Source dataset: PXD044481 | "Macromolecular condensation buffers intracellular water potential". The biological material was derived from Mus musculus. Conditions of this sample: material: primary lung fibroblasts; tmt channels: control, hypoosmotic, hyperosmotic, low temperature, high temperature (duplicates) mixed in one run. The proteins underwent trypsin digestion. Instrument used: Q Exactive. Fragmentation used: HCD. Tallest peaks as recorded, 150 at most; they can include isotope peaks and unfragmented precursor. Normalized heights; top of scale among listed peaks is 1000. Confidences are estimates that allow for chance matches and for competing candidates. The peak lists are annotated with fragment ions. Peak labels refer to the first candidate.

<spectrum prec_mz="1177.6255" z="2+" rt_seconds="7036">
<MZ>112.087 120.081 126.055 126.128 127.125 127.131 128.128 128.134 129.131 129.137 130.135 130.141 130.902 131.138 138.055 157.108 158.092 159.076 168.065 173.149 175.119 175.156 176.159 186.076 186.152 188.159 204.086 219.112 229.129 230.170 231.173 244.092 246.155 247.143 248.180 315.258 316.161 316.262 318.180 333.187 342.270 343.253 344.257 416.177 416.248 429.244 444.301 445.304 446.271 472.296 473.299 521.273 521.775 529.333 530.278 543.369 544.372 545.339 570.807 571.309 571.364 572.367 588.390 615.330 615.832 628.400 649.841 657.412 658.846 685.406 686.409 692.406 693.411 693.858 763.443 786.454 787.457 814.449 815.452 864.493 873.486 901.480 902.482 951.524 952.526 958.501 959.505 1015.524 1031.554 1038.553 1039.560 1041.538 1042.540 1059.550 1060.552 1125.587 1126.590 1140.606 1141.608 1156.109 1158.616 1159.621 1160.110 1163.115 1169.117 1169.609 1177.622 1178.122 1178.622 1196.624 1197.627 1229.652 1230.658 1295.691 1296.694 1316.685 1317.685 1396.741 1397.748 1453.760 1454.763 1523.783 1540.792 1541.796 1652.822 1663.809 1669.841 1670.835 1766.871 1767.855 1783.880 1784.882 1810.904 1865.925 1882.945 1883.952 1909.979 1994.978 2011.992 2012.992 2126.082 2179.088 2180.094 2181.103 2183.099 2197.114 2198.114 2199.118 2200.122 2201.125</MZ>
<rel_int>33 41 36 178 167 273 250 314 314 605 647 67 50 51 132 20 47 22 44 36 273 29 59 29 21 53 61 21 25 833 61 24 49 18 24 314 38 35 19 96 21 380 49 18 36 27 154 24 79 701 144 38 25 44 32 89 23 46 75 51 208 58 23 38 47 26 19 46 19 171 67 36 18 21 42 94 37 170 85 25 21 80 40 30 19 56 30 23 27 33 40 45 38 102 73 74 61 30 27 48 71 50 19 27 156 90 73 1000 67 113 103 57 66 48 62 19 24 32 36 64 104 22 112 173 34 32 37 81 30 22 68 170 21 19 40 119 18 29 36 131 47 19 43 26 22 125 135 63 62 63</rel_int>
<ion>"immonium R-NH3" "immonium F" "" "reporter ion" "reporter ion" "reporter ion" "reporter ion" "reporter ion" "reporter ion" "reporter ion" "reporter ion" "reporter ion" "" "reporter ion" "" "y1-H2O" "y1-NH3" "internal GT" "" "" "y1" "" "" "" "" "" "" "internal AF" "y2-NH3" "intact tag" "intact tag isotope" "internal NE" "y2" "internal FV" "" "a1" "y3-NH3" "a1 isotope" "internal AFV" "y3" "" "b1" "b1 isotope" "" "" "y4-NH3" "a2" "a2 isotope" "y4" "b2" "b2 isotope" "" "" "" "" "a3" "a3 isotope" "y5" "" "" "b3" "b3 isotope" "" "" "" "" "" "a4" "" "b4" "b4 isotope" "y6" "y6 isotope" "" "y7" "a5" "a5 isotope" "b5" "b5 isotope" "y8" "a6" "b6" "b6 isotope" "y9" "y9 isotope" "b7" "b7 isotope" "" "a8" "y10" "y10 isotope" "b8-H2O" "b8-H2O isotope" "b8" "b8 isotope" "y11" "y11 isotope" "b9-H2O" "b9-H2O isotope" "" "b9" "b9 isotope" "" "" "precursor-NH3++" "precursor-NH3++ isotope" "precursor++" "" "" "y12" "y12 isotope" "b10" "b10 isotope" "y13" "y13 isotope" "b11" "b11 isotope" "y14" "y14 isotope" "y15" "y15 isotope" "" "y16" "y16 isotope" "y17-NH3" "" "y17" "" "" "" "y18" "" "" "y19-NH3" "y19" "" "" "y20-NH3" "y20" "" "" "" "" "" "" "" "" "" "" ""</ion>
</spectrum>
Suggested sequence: (tmt)-IEVNESGTVASSSTAFVISAR (prob. 99%)
Calculated mass: 2353.2328 Da
Matched intensity: 74%
Cleavages seen: 20 of 20
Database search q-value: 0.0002
Protein's organism: Mus musculus
Measured neutral mass: 2353.236 Da
Residues the ladder does not order: none